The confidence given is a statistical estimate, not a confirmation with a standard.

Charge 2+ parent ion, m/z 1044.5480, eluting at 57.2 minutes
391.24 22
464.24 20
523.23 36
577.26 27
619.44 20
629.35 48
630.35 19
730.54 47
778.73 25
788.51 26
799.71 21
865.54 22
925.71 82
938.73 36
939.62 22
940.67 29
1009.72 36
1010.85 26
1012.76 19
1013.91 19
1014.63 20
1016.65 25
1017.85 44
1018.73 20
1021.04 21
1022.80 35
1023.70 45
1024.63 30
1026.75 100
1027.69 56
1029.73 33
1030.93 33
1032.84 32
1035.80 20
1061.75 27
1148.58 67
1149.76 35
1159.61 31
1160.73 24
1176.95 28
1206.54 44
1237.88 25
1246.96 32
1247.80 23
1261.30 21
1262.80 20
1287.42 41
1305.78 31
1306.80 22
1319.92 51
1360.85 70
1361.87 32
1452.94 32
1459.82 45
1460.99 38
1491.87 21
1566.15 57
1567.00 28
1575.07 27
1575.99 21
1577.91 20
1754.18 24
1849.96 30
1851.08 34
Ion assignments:
- 523.23: y5
- 1159.61: y10
- 1246.96: y11
- 1360.85: y12
- 1459.82: y13
- 730.54: y13++
- 1575.07: y14
- 1849.96: y16
- 925.71: y16++
- 629.35: b5
- 1305.78: b11
- 1452.94: b12
- 1566.15: b13
- 1754.18: b15
- 619.44: y6-NH3
- 1035.80: p-H2O++
- 630.35: b5 M+1
- 1160.73: y10 M+1
- 1247.80: y11 M+1
- 1306.80: b11 M+1
- 1361.87: y12 M+1
- 1460.99: y13 M+1
- 1567.00: b13 M+1
- 1575.99: y14 M+1
- 1851.08: y16 M+1
Proposed peptide: [+26.0157]-VIFQDVNSGYRFLSTSTK (0.85)
Modifications: an acetaldehyde adduct on the N-terminus | Calculated mass: 2087.0688 Da | Precursor mass error: +6.1 ppm | Matched intensity: 41% | Cleavages seen: 10 of 17 | Protein match: Large ribosomal subunit protein bL31B (rpmE2, O34967) | Residues: 12-29 | Protein's organism: Bacillus subtilis | Measured neutral mass: 2087.081 Da | Order not fixed by the main ion series: V1-I2, F3-Q4, G9-R11, S14-T15, S16-K18

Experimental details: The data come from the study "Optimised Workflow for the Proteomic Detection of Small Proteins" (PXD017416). The sample originates from Bacillus subtilis subsp. subtilis str. 168. For digestion, trypsin was used. Precursor fragmentation: CID. Fragment tolerance: 0.5 m/z.